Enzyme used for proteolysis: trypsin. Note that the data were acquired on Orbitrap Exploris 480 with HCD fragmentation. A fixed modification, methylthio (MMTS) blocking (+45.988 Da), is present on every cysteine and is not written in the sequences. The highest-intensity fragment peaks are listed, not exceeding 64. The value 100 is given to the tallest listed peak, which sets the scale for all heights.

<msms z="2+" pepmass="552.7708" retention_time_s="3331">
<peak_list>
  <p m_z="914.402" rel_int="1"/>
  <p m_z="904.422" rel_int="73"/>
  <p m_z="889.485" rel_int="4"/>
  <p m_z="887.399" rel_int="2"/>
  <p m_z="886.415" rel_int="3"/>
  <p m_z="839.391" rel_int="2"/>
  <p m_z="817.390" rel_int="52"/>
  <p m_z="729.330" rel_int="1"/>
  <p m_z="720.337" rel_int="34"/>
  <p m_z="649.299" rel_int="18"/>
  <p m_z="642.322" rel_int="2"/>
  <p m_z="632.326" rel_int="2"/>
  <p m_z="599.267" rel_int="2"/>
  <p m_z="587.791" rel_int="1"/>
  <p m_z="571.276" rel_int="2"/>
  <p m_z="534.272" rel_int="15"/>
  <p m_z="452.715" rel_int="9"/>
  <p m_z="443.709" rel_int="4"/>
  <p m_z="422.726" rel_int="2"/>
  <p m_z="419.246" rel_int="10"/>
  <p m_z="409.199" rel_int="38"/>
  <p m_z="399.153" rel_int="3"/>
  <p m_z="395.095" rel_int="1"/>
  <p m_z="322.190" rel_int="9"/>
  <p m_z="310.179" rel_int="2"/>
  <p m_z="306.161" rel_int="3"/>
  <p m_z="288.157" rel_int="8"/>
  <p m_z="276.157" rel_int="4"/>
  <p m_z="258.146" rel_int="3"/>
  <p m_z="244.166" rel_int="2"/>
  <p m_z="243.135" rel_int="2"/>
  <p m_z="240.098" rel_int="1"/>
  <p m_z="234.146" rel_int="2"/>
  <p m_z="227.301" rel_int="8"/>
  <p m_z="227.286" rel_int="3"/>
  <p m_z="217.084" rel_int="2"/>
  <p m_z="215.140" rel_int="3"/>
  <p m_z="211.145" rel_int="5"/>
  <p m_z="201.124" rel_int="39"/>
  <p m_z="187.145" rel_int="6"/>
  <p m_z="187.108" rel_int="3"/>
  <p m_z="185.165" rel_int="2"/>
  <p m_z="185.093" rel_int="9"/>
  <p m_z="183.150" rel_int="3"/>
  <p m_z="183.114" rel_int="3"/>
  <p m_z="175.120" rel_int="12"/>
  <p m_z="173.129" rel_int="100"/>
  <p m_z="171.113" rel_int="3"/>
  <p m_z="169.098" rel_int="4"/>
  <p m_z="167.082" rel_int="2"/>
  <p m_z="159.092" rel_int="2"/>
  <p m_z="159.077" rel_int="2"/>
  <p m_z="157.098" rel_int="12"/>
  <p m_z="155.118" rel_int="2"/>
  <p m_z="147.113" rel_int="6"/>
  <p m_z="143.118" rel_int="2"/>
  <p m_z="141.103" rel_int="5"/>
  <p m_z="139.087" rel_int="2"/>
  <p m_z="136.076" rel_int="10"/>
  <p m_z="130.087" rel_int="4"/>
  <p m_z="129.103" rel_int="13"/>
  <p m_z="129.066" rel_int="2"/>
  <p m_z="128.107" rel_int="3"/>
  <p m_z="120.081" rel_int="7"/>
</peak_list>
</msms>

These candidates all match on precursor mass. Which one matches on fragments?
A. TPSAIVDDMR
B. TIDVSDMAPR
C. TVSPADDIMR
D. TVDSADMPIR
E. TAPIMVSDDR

C, i.e. TVSPADDIMR. Ion matches (b and y): 2 for A, 2 for B, 13 for C, 4 for D and 1 for E.

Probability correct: 99%
Fragment assignments:
int PA-CO 141.103
int SP-CO 157.098
int SP-H2O 167.082
int PA 169.098
a2 173.129
y1 175.120
b2-H2O 183.114
int SP 185.093
int VS 187.108
b2 201.124
b3 288.157
y2 306.161
int PADD 399.153
y7^2 409.199
y3 419.246
y8-H2O^2 443.709
y8^2 452.715
y4 534.272
b6 571.276
y5 649.299
y6 720.337
y7 817.390
y8-H2O 886.415
y8-NH3 887.399
y8 904.422